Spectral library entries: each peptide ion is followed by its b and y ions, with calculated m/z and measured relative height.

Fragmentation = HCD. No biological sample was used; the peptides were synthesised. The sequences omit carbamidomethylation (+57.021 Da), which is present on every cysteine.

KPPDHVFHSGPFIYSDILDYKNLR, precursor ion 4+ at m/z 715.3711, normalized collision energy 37
	175.119 | 36 (y(1))
	226.155 | 21 (b(2))
	265.674 | 5 (y(4)^2)
	288.203 | 13 (y(2))
	347.206 | 25 (y(5)^2)
	402.246 | 39 (y(3))
	404.719 | 12 (y(6)^2)
	438.235 | 8 (b(4))
	461.261 | 14 (y(7)^2)
	479.748 | 4 (b(8)^2)
	517.803 | 9 (y(8)^2)
	523.264 | 2 (b(9)^2)
	530.341 | 37 (y(4))
	551.775 | 7 (b(10)^2)
	575.294 | 7 (b(5))
	600.301 | 5 (b(11)^2)
	618.833 | 8 (y(10)^2)
	634.332 | 4 (y(16)^3)
	673.836 | 40 (b(12)^2)
	693.404 | 88 (y(5))
	700.364 | 9 (y(11)^2)
	730.378 | 22 (b(13)^2)
	756.906 | 4 (y(12)^2)
	808.431 | 100 (y(6))
	811.909 | 6 (b(14)^2)
	821.430 | 12 (b(7))
	912.939 | 13 (b(16)^2)
	921.515 | 67 (y(7))
	958.489 | 6 (b(8))
	1019.523 | 4 (y(17)^2)
	1034.599 | 20 (y(8))
	1149.626 | 15 (y(9))
	1236.658 | 29 (y(10))
	1399.722 | 28 (y(11))
	1512.806 | 4 (y(12))

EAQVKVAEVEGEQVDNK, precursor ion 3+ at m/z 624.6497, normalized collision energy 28
	147.113 | 7 (y(1))
	201.087 | 8 (b(2))
	261.156 | 23 (y(2))
	302.158 | 4 (y(5)^2)
	328.192 | 2 (b(6)^2)
	329.146 | 9 (b(3))
	376.183 | 30 (y(3))
	395.190 | 4 (y(7)^2)
	459.712 | 5 (y(8)^2)
	475.251 | 25 (y(4))
	477.766 | 3 (b(9)^2)
	509.246 | 5 (y(9)^2)
	542.288 | 2 (b(10)^2)
	556.309 | 1 (b(5))
	603.310 | 27 (y(5))
	635.320 | 1 (b(12)^2)
	655.377 | 9 (b(6))
	722.868 | 10 (y(13)^2)
	726.414 | 7 (b(7))
	732.352 | 14 (y(6))
	772.402 | 12 (y(14)^2)
	789.374 | 100 (y(7))
	836.431 | 8 (y(15)^2)
	855.457 | 30 (b(8))
	918.416 | 53 (y(8))
	954.525 | 12 (b(9))
	1017.485 | 9 (y(9))
	1083.568 | 4 (b(10))
	1140.589 | 1 (b(11))
	1146.527 | 2 (y(10))
	1217.564 | 3 (y(11))
	1269.632 | 1 (b(12))
	1316.633 | 2 (y(12))

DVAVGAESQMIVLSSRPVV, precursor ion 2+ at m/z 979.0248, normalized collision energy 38
	118.086 | 1 (y(1))
	215.103 | 100 (b(2))
	286.140 | 90 (b(3))
	314.207 | 16 (y(3))
	385.208 | 7 (b(4))
	442.230 | 7 (b(5))
	470.309 | 8 (y(4))
	513.267 | 8 (b(6))
	557.341 | 16 (y(5))
	642.309 | 5 (b(7))
	644.373 | 44 (y(6))
	729.341 | 2 (b(8))
	757.457 | 43 (y(7))
	856.525 | 46 (y(8))
	969.609 | 30 (y(9))
	988.440 | 2 (b(10))
	1100.650 | 24 (y(10))
	1228.708 | 11 (y(11))
	1315.740 | 23 (y(12))
	1444.783 | 8 (y(13))
	1515.820 | 3 (y(14))
	1572.841 | 6 (y(15))

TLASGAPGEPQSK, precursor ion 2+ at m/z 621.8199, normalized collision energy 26
	147.113 | 1 (y(1))
	215.139 | 43 (b(2))
	234.145 | 2 (y(2))
	286.176 | 19 (b(3))
	362.203 | 1 (y(3))
	371.690 | 7 (y(7)^2)
	373.208 | 6 (b(4))
	407.209 | 1 (y(8)^2)
	430.230 | 5 (b(5))
	435.719 | 1 (y(9)^2)
	459.256 | 22 (y(4))
	479.235 | 1 (y(10)^2)
	501.267 | 17 (b(6))
	514.754 | 11 (y(11)^2)
	571.296 | 2 (y(12)^2)
	588.299 | 1 (y(5))
	598.320 | 1 (b(7))
	645.320 | 3 (y(6))
	655.341 | 1 (b(8))
	742.373 | 100 (y(7))
	784.384 | 5 (b(9))
	813.410 | 10 (y(8))
	870.432 | 21 (y(9))
	957.464 | 30 (y(10))
	1009.495 | 1 (b(11))
	1028.501 | 42 (y(11))

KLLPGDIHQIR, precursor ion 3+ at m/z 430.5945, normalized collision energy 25
	175.119 | 2 (y(1))
	242.186 | 3 (b(2))
	277.164 | 14 (y(4)^2)
	288.203 | 3 (y(2))
	333.706 | 47 (y(5)^2)
	355.270 | 7 (b(3))
	391.219 | 1 (y(6)^2)
	416.262 | 13 (y(3))
	419.730 | 4 (y(7)^2)
	437.761 | 3 (b(8)^2)
	468.257 | 100 (y(8)^2)
	501.790 | 1 (b(9)^2)
	524.799 | 40 (y(9)^2)
	553.320 | 9 (y(4))
	558.332 | 1 (b(10)^2)
	581.341 | 8 (y(10)^2)
	624.372 | 16 (b(6))
	666.405 | 2 (y(5))
	737.456 | 3 (b(7))
	781.432 | 1 (y(6))
	838.453 | 3 (y(7))
	935.506 | 6 (y(8))

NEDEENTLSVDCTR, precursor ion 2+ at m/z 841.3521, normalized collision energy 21
	175.119 | 4 (y(1))
	244.093 | 23 (b(2))
	276.167 | 5 (y(2))
	359.120 | 10 (b(3))
	436.197 | 12 (y(3))
	488.162 | 17 (b(4))
	551.224 | 57 (y(4))
	597.775 | 1 (y(10)^2)
	617.205 | 16 (b(5))
	650.293 | 24 (y(5))
	662.296 | 1 (y(11)^2)
	719.809 | 4 (y(12)^2)
	731.248 | 9 (b(6))
	737.325 | 100 (y(6))
	784.331 | 3 (y(13)^2)
	850.409 | 36 (y(7))
	945.380 | 19 (b(8))
	951.456 | 21 (y(8))
	1032.412 | 5 (b(9))
	1065.499 | 24 (y(9))
	1131.480 | 4 (b(10))
	1194.542 | 16 (y(10))
	1246.507 | 3 (b(11))
	1323.584 | 8 (y(11))
	1406.538 | 1 (b(12))
	1438.611 | 16 (y(12))
	1507.585 | 1 (b(13))

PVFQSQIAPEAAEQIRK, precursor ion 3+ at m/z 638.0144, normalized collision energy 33
	147.113 | 21 (y(1))
	197.128 | 28 (b(2))
	303.214 | 8 (y(2))
	344.197 | 6 (b(3))
	372.722 | 4 (y(6)^2)
	408.240 | 6 (y(7)^2)
	472.255 | 19 (b(4))
	521.288 | 56 (y(9)^2)
	544.357 | 9 (y(4))
	556.807 | 13 (y(10)^2)
	559.287 | 10 (b(5))
	673.399 | 9 (y(5))
	677.378 | 7 (y(12)^2)
	687.346 | 49 (b(6))
	720.894 | 9 (y(13)^2)
	744.436 | 20 (y(6))
	784.923 | 8 (y(14)^2)
	800.430 | 23 (b(7))
	815.473 | 36 (y(7))
	858.457 | 16 (y(15)^2)
	871.467 | 17 (b(8))
	944.516 | 16 (y(8))
	1041.569 | 100 (y(9))
	1097.563 | 17 (b(10))
	1112.606 | 21 (y(10))
	1225.690 | 6 (y(11))

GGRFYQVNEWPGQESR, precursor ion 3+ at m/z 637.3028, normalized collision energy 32
	175.119 | 2 (y(1))
	262.151 | 7 (y(2))
	271.151 | 1 (b(3))
	291.145 | 1 (b(5)^2)
	337.167 | 24 (y(6)^2)
	355.174 | 1 (b(6)^2)
	391.194 | 2 (y(3))
	404.709 | 1 (b(7)^2)
	418.220 | 1 (b(4))
	461.730 | 2 (b(8)^2)
	519.252 | 3 (y(4))
	526.251 | 5 (b(9)^2)
	576.274 | 14 (y(5))
	581.283 | 3 (b(5))
	601.283 | 1 (y(10)^2)
	619.291 | 3 (b(10)^2)
	667.817 | 1 (b(11)^2)
	673.326 | 100 (y(6))
	709.342 | 12 (b(6))
	808.410 | 8 (b(7))
	859.406 | 9 (y(7))
	868.395 | 1 (b(15)^2)
	922.453 | 5 (b(8))
	988.448 | 3 (y(8))
	1051.496 | 23 (b(9))
	1102.491 | 3 (y(9))
	1201.560 | 1 (y(10))
	1237.575 | 3 (b(10))